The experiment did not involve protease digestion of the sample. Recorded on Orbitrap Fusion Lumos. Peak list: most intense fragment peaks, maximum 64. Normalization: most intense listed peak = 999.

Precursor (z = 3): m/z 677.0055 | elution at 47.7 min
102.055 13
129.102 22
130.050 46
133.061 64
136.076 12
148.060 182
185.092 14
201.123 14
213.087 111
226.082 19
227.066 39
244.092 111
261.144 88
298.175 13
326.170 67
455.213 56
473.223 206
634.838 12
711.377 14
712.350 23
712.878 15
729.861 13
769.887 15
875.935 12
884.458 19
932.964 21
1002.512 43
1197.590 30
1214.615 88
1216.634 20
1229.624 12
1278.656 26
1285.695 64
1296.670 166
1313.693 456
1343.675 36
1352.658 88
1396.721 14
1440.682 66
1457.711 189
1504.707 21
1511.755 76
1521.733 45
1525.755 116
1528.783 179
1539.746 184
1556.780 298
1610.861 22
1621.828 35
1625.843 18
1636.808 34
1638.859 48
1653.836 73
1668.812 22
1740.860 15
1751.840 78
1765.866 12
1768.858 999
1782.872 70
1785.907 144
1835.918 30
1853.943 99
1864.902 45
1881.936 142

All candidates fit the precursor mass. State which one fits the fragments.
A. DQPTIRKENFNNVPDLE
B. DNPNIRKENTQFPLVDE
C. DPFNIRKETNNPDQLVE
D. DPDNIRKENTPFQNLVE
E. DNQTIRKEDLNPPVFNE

DQPTIRKENFNNVPDLE, choice A. Ion matches (b and y): 13 for A, 3 for B, 4 for C, 4 for D and 4 for E.

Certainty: 99%
Peaks accounted for:
- imm(E), 102.055
- y1-H2O, 130.050
- y1, 148.060
- internal PD-CO, 185.092
- internal PD, 213.087
- b2-H2O, 226.082
- b2-NH3, 227.066
- b2, 244.092
- y2, 261.144
- internal PDL, 326.170
- y4-H2O, 455.213
- y4, 473.223
- b6, 711.377
- b13-H2O^2, 769.887
- b15-H2O^2, 875.935
- y15-H2O^2, 884.458
- b16-NH3^2, 932.964
- b10, 1229.624
- b11, 1343.675
- b12-NH3, 1440.682
- b12, 1457.711
- a13, 1528.783
- b13-NH3, 1539.746
- b13, 1556.780
- a14, 1625.843
- b14-NH3, 1636.808
- b14, 1653.836
- a15, 1740.860
- b15-NH3, 1751.840
- b15, 1768.858
- y15, 1785.907
- a16, 1853.943
- b16-NH3, 1864.902
- b16, 1881.936